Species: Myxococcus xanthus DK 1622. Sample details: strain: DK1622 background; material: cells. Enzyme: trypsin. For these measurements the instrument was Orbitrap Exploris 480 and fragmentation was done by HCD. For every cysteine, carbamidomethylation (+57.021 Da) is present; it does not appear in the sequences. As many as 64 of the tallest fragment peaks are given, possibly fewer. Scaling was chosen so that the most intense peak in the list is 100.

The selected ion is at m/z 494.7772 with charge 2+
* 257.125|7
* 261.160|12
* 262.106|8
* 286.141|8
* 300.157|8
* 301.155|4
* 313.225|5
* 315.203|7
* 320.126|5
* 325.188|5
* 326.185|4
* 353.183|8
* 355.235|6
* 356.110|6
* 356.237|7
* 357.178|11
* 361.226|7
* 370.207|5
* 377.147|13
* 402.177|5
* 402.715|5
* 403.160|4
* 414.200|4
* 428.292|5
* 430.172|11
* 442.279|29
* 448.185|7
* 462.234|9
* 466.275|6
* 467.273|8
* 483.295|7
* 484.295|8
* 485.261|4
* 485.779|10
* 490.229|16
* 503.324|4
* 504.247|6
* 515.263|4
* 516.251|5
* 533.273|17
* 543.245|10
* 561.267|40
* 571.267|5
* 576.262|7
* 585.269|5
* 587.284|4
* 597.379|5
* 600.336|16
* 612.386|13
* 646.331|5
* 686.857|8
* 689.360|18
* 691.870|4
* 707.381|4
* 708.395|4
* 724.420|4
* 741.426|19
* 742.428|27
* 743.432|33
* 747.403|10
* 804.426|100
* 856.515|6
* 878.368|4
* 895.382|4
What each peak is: 286.141 -> GDL internal; 300.157 -> DLA internal; 313.225 -> LAK internal; 315.203 -> y3; 320.126 -> FGD internal; 357.178 -> GDLA internal; 377.147 -> GFGD internal; 402.715 -> y8^2+; 428.292 -> y4; 533.273 -> a6; 561.267 -> b6; 600.336 -> y6; 747.403 -> y7; 804.426 -> y8
Peptide matches:
1. AIGFGDLAKP | about even, 50%
2. AIGFGDIAKP | about even, 50%
Measured neutral mass: 987.540 Da